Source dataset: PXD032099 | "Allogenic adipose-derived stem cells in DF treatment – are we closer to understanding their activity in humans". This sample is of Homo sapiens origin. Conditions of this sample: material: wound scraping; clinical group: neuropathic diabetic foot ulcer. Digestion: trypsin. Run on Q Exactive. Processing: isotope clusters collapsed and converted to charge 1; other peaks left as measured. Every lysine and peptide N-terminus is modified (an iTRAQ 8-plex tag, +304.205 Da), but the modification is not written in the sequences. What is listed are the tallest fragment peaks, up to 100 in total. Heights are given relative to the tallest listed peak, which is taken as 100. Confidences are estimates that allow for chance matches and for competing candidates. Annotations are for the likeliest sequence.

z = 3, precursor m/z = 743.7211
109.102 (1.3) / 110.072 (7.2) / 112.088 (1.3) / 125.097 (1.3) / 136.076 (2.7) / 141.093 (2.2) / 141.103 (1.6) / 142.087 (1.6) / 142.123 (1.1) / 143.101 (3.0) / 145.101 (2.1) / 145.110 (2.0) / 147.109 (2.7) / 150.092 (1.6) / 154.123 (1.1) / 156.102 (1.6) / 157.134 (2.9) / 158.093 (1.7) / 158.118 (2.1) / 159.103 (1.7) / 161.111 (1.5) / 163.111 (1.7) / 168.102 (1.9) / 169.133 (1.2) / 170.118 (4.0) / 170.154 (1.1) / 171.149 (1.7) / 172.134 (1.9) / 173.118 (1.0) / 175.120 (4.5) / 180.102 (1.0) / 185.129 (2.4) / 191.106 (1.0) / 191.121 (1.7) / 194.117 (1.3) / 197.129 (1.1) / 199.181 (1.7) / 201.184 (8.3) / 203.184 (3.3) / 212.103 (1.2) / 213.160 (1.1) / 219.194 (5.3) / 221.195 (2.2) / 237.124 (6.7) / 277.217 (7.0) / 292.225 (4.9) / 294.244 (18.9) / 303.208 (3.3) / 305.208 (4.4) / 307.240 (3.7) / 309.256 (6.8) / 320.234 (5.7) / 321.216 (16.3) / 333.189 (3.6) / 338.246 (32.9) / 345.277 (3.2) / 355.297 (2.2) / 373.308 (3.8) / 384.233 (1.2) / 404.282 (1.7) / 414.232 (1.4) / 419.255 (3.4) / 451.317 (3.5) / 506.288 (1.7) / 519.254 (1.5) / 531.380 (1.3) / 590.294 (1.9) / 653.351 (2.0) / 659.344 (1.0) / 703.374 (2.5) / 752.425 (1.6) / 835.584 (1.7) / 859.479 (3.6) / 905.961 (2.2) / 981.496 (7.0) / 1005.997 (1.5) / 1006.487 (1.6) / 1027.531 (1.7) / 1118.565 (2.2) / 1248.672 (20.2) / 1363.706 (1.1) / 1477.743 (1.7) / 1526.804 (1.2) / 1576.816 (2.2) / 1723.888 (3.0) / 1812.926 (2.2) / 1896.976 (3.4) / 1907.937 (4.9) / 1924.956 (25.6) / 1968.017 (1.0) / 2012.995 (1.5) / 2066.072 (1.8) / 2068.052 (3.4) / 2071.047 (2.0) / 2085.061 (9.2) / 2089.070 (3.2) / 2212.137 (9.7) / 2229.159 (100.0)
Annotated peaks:
- y1, 175.12
- y3, 333.19
- y5, 519.25
- y6, 590.29
- y7, 703.37
- y8, 859.48
- y11, 1248.67
- y12, 1363.71
- y13, 1477.74
- y14, 1576.82
- y15, 1723.89
- y16^2+, 905.96
- b1, 419.26
- b2, 506.29
- b3, 653.35
- b4, 752.43
- b6, 981.50
- b10, 1526.80
- b14, 1896.98
- b15, 1968.02
- y1-NH3, 158.09
- y10-NH3, 1118.57
- parent, 2229.16
- Imm-R-NH3, 112.09
- cleaved tag, 305.21
Peptide candidates:
1. NSFVNDIFERIAGEASR | secure, 99%
Modifications: only the fixed ones; Calculated monoisotopic mass: 2228.1492 Da; Backbone bonds with an ion: 13 of 16; Cleavage: one end was not made by the enzyme; Residues the ladder does not order: I7-E9, G13-E14